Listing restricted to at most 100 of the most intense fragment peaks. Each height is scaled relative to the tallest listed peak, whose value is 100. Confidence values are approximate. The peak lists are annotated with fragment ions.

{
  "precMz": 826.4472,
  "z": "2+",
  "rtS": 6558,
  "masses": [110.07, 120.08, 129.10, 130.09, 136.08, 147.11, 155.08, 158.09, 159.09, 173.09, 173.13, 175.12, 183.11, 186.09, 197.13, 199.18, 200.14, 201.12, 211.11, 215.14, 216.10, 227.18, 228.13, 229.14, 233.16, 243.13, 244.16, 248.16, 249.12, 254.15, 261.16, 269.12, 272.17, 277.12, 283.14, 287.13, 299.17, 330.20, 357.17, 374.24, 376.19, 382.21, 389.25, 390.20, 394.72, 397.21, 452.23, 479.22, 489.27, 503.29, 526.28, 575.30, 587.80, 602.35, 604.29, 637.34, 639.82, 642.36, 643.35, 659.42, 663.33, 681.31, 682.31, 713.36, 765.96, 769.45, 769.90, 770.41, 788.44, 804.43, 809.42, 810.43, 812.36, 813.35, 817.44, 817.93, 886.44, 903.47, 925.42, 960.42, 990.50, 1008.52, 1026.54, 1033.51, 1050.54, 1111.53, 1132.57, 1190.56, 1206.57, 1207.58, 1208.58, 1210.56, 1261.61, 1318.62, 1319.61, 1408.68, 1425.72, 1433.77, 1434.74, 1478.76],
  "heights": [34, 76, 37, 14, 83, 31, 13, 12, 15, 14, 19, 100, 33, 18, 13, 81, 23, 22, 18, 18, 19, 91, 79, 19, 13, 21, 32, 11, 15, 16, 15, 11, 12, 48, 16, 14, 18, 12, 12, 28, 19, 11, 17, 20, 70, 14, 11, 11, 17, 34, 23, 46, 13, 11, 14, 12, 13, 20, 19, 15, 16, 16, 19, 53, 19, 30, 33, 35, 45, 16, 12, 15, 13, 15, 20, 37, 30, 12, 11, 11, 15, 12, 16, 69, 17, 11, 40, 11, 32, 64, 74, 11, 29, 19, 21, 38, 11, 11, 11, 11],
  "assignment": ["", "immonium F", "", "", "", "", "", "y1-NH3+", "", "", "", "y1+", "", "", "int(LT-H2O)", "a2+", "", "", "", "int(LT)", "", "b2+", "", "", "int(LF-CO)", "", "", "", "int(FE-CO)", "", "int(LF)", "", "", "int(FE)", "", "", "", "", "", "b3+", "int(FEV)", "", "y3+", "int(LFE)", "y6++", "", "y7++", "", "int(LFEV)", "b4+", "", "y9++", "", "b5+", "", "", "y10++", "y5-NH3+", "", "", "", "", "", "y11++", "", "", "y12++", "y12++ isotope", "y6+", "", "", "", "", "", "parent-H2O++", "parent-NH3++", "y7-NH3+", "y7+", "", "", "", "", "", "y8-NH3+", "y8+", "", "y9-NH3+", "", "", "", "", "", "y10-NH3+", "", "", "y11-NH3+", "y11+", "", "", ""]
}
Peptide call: ILFEVFDENRLTR
Assignment confidence: weak, 50%
Other contenders: LLFEVFDENRLTR (weak, 50%)
Mass alone cannot separate the I and L versions.

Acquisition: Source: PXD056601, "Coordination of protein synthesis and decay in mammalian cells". Sample origin: Mus musculus. Digestion enzyme: trypsin. MS instrument: Orbitrap Exploris 480 | fragmentation: HCD.